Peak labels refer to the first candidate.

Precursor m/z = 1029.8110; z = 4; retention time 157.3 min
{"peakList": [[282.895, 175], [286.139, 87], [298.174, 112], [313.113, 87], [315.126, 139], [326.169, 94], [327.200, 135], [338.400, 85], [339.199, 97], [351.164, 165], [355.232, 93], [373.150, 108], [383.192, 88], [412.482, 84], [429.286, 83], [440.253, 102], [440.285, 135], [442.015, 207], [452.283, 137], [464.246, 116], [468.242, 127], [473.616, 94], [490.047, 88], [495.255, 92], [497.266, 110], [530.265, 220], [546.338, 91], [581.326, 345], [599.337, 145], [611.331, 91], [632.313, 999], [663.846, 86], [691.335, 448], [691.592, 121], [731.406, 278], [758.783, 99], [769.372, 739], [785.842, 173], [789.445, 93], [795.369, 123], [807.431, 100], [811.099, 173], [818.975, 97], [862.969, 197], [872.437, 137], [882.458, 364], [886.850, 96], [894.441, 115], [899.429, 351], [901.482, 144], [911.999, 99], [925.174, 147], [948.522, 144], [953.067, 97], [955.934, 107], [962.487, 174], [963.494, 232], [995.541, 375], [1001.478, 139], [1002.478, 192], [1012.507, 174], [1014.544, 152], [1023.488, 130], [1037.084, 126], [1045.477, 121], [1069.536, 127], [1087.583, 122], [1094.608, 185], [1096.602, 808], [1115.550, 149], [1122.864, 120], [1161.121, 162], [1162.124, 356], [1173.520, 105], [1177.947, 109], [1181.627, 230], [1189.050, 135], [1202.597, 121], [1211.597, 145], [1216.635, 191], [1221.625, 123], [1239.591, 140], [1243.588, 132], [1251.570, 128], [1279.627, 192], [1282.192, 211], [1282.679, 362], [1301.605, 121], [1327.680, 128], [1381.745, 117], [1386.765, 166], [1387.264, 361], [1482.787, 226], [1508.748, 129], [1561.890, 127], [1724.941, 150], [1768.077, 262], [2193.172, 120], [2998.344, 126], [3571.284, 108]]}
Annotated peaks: 632.313 is y6, 1096.602 is y21^2, 769.372 is y7, 995.541 is y9, 882.458 is y8, 1282.679 is y12, 1387.264 is y26^2 13C, 581.326 is b6-H2O, 731.406 is y21^3, 1181.627 is y11, 1482.787 is y14, 862.969 is y16^2, 1216.635 is y23-NH3^2, 1094.608 is y10, 1386.765 is y26^2, 1161.121 is y22^2, 1014.544 is b10, 1724.941 is y16, 599.337 is b6, 452.283 is PLIQ internal, 1327.680 is b14-NH3, 468.242 is IQEP internal, 1381.745 is y13, 298.174 is SPL internal, 355.232 is LIQ internal
Match: ELGSLVQSLSATASPLIQEPSIGLLETVTSVLLHPSMAAR (90%)
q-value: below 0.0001; Order not fixed by the main ion series: E1-V6, Q7-S10, A11-S14, P15-Q18, P20-L24, L25-E26, P35-R40
Likely co-fragmented peptide: GVFHGIENFINEASYMSMVGLTPGFQDK [z=3] - 691.335 is y6, 962.487 is y9, 1001.478 is b9, 1279.627 is y12

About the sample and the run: Sample from Sparus aurata. Experimental condition: material: skin mucus; treatment: hypoxia. The sample was digested using trypsin. The mass spectrometer used for acquisition was Q Exactive.